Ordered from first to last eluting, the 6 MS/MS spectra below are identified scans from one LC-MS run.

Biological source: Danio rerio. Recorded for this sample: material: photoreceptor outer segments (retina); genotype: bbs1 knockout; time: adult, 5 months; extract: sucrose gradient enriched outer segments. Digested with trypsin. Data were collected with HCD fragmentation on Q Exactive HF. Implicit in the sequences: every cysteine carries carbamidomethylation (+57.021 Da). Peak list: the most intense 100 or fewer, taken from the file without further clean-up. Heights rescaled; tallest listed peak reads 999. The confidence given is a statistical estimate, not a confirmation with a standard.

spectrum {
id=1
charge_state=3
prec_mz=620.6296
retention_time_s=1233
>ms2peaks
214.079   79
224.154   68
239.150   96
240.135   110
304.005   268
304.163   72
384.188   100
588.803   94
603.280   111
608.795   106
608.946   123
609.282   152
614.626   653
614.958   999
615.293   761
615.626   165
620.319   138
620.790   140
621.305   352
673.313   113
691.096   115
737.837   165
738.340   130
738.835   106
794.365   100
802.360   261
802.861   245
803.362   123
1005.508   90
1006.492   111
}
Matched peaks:
y2 +ER 304.16
y9++ 608.80
y10++ +E 673.31
y11++ +E 737.84
y12++ +E 802.36
b2-H2O 239.15
b2-NH3 240.14
p-H2O+++ 614.63
p-NH3+++ 614.96
p-NH3+++ isotope 615.29
p-NH3+++ 2nd isotope 615.63
y11++ isotope 738.34
y11++ 2nd isotope 738.84
y12++ isotope 802.86
y12++ 2nd isotope 803.36
Peptide call: QKEEEEQQRLEEER
Estimated confidence: fairly high, 90%
Competing matches: none found
Formula: C74H122N24O32 | Monoisotopic mass: 1858.8657 Da

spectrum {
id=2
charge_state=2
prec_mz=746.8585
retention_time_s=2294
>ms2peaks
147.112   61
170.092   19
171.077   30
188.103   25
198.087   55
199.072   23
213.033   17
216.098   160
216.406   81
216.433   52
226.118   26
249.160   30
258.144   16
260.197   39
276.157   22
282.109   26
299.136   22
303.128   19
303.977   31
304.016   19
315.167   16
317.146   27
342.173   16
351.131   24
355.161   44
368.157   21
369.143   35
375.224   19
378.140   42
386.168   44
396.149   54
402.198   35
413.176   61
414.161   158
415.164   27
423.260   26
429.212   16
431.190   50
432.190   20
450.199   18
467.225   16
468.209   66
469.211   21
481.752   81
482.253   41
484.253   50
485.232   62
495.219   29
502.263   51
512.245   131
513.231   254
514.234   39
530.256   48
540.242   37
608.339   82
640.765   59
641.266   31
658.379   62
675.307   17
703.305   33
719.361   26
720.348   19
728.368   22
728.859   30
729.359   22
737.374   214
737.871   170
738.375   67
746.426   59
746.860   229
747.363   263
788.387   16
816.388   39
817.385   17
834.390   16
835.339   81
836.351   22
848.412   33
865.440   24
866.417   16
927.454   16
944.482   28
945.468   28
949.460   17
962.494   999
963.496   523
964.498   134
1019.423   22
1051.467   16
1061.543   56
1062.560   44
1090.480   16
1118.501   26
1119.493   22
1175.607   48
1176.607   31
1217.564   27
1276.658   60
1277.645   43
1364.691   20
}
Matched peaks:
y1 +K 147.11
y2 +E 276.16
y3 +V 375.22
y6 +PSV 658.38
b7 835.34
b9 +PS 1019.42
b10 +V 1118.50
b11 +V 1217.56
y2-H2O 258.14
p++ 746.86
p++ isotope 747.36
Peptide call: RYGPMDDPSVVEK
Estimated confidence: fairly high, 90%
Competing matches: none found
Formula: C64H101N17O22S | Monoisotopic mass: 1491.7028 Da
Likely also present: QSTNVPQEGQYLK/2 at m/z 746.38, with b2 216.10, y2 260.20, b3 317.15, y3 423.26, b4 431.19, b5 530.26, y5 608.34, y7 865.44, y8 962.49, y10 1175.61, y11 1276.66

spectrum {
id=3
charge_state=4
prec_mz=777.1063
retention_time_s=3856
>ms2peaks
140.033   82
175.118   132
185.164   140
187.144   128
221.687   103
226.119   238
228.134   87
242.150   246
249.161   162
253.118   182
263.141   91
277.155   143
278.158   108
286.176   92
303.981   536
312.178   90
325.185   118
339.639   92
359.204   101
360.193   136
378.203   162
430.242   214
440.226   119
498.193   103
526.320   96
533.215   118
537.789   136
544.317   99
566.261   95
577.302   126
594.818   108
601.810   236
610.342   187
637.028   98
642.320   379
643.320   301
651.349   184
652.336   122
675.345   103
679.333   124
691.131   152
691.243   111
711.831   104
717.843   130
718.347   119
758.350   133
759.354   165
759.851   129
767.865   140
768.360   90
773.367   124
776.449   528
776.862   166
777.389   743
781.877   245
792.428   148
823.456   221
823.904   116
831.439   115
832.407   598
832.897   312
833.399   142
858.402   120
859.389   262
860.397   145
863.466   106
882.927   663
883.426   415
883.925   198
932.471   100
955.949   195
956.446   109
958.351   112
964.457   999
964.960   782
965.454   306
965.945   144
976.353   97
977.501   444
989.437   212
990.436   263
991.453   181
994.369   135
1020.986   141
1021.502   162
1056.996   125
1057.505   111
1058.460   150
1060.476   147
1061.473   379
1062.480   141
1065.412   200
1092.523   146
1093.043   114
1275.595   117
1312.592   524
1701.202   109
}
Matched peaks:
y1 +R 175.12
y2 +H 312.18
y5 +AVQ 610.34
y8 +GGV 823.46
y11++ +DHL 594.82
y12++ +D 652.34
y13++ +M 717.84
y14++ +Q 781.88
y15++ +T 832.41
y16++ +T 882.93
y17++ +Y 964.46
y18++ +I 1020.99
b10 994.37
b11 +A 1065.41
y14-NH3++ 773.37
y15-NH3++ 823.90
y17-NH3++ 955.95
b10-H2O 976.35
internal LGG 228.13
y13++ isotope 718.35
y16++ isotope 883.43
y16++ 2nd isotope 883.93
y17-NH3++ isotope 956.45
y17++ isotope 964.96
y17++ 2nd isotope 965.45
Peptide call: STSQDEM[Oxidation]GAAAIYTTQMDDHLGGVAVQHR
Estimated confidence: fairly high, 90%
Competing matches: none found
Formula: C127H201N39O48S2 | Monoisotopic mass: 3104.3928 Da
Likely also present: LYTLAMTDPDAPSR/2 at m/z 775.88, with b2 277.16, y3 359.20, b3 378.20, y4 430.24, y6 642.32, y9 989.44, y10 1060.48

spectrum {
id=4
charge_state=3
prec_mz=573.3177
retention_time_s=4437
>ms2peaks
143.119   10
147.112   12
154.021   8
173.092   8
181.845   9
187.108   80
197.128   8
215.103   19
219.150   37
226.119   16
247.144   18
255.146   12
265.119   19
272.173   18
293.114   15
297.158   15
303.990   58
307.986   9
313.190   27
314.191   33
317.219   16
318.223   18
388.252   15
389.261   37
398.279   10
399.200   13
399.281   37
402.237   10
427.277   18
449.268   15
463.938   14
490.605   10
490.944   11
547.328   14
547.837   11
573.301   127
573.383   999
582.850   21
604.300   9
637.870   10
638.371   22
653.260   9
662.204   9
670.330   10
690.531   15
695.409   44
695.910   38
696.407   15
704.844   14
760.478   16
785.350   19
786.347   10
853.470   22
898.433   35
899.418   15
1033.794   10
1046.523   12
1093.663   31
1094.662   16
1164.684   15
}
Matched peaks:
y2 +PR 272.17
y6 760.48
y7++ +H 449.27
y9 +PV 1093.66
y9++ 547.33
y10 +A 1164.68
y10++ 582.85
y12++ +PQ 695.41
y12+++ 463.94
b2 +DV 215.10
y2-NH3 255.15
y11-NH3++ 638.37
a2 187.11
internal PQA 297.16
y12++ isotope 695.91
y12++ 2nd isotope 696.41
y9 isotope 1094.66
Peptide call: DVNPQAPVHYLVIPR
Estimated confidence: high, 99%
Competing matches: none found
Formula: C79H124N22O21 | Monoisotopic mass: 1716.9311 Da

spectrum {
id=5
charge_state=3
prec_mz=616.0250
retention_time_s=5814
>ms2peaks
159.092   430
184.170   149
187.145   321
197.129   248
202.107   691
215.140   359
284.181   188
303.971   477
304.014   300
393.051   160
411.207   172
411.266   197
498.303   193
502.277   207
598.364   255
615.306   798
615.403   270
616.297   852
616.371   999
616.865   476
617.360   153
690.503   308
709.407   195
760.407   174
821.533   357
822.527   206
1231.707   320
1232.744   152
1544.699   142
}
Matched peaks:
y4 498.30
y7 +PLI 821.53
y7++ 411.27
y11 1231.71
y12++ +W 709.41
b2 +LT 215.14
b2-H2O 197.13
a2 187.15
Imm-W 159.09
Peptide call: LTLTWPAQNPLITLHK
Estimated confidence: fairly high, 90%
Competing matches: none found
Formula: C87H140N22O22 | Monoisotopic mass: 1845.0513 Da

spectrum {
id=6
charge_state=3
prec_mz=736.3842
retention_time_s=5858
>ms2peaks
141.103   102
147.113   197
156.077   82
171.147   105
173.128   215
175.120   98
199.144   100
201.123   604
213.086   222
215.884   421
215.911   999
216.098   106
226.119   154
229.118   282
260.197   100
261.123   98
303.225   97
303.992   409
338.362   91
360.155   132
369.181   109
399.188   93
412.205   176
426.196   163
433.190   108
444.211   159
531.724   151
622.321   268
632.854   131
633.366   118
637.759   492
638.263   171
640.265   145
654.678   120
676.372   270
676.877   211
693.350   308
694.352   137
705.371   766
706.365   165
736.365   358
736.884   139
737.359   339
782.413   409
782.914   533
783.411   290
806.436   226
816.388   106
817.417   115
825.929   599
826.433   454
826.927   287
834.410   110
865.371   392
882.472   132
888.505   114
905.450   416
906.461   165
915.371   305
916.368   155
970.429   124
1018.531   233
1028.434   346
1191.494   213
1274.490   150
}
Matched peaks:
y1 +K 147.11
y2 +L 260.20
y11++ 632.85
y12++ +S 676.37
y14++ +PD 782.41
y15++ +S 825.93
y16++ +L 882.47
b2 +DL 229.12
b4 +NT 444.21
y15-NH3++ 817.42
b4-H2O 426.20
a2 201.12
y12++ isotope 676.88
y14++ isotope 782.91
y14++ 2nd isotope 783.41
y15++ isotope 826.43
y15++ 2nd isotope 826.93
Peptide call: DLNTLSPDSPAAHELICILK
Estimated confidence: fairly high, 90%
Competing matches: none found
Formula: C96H159N25O32S | Monoisotopic mass: 2206.1304 Da